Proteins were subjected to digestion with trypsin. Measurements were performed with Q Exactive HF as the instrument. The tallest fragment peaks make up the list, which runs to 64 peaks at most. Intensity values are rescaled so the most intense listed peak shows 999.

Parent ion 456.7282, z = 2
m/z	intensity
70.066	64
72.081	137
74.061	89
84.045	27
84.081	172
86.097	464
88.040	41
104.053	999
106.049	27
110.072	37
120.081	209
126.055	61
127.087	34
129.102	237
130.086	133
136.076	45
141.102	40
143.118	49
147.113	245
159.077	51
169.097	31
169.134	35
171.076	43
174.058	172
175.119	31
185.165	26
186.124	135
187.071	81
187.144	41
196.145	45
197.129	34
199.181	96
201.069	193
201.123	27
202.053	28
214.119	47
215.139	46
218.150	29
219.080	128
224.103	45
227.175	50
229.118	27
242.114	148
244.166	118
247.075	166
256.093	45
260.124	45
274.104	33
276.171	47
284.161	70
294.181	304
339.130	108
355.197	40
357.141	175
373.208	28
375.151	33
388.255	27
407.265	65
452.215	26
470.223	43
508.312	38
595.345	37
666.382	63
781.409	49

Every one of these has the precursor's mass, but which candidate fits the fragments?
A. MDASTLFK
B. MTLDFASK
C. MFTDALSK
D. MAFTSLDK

Option A. A count of matched b and y ions gives 8 for A, 2 for B, 2 for C and 2 for D.

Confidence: 99%
Matched peaks: 74.06: immonium T, 84.08: immonium K-NH3, 86.10: immonium L/I, 88.04: immonium D, 104.05: immonium M, 120.08: immonium F, 129.10: y1-H2O, 130.09: y1-NH3, 147.11: y1, 159.08: AS internal, 187.07: DA internal, 187.14: TL-CO internal, 197.13: TL-H2O internal, 215.14: TL internal, 219.08: a2, 242.11: AST-H2O internal, 247.08: b2, 256.09: DAS-H2O internal, 260.12: AST internal, 274.10: DAS internal, 276.17: y2-H2O, 294.18: y2, 373.21: ASTL internal, 375.15: DAST internal, 407.27: y3, 508.31: y4, 595.35: y5, 666.38: y6, 781.41: y7